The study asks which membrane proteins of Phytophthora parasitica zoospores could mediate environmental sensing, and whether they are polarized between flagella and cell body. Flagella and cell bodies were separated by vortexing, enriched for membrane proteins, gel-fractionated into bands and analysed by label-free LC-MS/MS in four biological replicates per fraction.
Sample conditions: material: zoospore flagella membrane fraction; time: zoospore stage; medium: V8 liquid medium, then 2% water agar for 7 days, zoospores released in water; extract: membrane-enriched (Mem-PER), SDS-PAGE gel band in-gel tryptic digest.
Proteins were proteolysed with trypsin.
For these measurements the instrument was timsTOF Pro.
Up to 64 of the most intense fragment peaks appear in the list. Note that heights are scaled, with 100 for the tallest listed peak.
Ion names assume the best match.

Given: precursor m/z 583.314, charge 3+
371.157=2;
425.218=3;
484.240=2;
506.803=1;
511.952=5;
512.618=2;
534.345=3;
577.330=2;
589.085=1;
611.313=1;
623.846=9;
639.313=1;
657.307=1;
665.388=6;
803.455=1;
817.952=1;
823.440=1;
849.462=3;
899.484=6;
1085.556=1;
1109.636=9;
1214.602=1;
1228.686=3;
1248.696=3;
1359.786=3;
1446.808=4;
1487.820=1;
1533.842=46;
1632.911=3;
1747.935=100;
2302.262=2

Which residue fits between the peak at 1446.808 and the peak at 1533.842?
The observed gap, 87.034, agrees with the residue mass of serine (S), 87.032.

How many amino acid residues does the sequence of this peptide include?
The peptide is 15 residues long.

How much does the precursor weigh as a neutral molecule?
By the relation M = (m/z − 1.00728) × 3, M is 1746.920 Da.

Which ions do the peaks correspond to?
534.345,y4
665.388,y5
899.484,y7
1109.636,y9
623.846,y10(2+)
1359.786,y11
1446.808,y12
1533.842,y13
511.952,y13(3+)
1632.911,y14
639.313,b6
849.462,b8
1214.602,b11
371.157,b4-18
484.240,b5-18
611.313,a6
1747.935,precursor
425.218,int(SSIH)

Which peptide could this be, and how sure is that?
{"DVSSIHPLPHMFVIR": "near certain, 99%"}